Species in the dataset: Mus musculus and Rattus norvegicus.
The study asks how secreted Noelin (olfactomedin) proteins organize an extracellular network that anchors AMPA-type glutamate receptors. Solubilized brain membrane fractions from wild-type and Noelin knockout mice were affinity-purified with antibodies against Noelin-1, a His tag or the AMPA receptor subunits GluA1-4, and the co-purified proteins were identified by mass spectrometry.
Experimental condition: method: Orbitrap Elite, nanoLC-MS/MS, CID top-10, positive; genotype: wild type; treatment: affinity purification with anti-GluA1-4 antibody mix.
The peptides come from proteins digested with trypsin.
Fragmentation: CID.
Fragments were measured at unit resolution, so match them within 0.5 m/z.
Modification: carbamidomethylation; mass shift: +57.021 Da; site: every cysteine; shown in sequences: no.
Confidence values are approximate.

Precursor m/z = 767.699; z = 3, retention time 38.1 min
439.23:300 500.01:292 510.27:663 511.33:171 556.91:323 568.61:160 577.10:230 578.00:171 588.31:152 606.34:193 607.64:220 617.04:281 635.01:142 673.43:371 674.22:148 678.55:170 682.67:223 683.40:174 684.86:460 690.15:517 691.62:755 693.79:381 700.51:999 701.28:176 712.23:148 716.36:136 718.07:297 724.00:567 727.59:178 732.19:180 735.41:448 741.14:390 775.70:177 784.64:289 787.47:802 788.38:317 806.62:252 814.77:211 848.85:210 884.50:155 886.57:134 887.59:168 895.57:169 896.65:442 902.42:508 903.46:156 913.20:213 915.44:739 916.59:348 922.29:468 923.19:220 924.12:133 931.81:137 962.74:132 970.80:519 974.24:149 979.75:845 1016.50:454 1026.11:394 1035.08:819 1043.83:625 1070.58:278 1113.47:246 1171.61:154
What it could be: {"NTQN[Deamidated]FKPAPATNTQNYATYR": "likely, 70%", "N[Deamidated]TQNFKPAPATNTQNYATYR": "unlikely, 10%", "NTQ[Deamidated]NFKPAPATNTQNYATYR": "unlikely, 5%"}
Precursor neutral mass: 2300.075 Da
Interpreted peaks under the best match: y3 439.23; y4 510.27; y4 13C 511.33; b5 606.34; y5 673.43; b13++ 693.79; y12++ 700.51; b6-H2O 716.36; y14++ 784.64; y6 787.47; y6 13C 788.38; b16-H2O++ 887.59; b16++ 896.65; b8 902.42; b8 13C 903.46; y7 915.44; y7 13C 916.59; y16++ 922.29; y17++ 979.75; y8 1016.50; y18++ 1043.83; b10 1070.58; y9-NH3 1113.47; b11 1171.61